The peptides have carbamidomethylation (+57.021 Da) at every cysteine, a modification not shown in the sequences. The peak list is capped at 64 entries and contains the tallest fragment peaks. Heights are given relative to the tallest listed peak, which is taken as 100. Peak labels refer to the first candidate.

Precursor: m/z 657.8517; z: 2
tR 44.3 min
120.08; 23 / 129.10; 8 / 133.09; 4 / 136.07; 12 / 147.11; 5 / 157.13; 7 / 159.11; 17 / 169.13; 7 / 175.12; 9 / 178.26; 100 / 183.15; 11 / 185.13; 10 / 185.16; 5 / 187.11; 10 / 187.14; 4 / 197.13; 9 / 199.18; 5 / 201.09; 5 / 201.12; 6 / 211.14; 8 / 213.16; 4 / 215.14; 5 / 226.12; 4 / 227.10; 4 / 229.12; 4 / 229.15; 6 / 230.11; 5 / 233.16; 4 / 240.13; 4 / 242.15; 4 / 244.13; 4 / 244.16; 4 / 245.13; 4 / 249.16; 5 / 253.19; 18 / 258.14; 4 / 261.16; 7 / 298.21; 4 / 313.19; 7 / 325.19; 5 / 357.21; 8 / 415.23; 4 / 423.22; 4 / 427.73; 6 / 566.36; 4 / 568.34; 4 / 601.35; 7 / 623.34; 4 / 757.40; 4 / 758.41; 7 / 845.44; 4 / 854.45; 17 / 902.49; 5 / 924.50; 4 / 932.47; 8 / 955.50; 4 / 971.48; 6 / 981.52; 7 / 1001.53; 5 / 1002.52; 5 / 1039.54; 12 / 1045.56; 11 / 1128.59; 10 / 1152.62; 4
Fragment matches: y1 at 147.11 | y3 at 423.22 | y5 at 623.34 | y8 at 924.50 | y9 at 981.52 | y10 at 1128.59 | b2 at 187.11 | b10 at 1039.54 | y1-H2O at 129.10 | y2-H2O at 258.14 | a2 at 159.11 | imm. F at 120.08
Possible sequences:
  SVFGSTISLFEK, confident, 99%
Theoretical neutral mass: 1313.6867 Da; Backbone bonds with an ion: 7 of 11; Observed mass: 1313.689 Da

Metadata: Proteins were digested with trypsin. The instrument was Orbitrap Fusion Lumos, and the fragmentation method was HCD.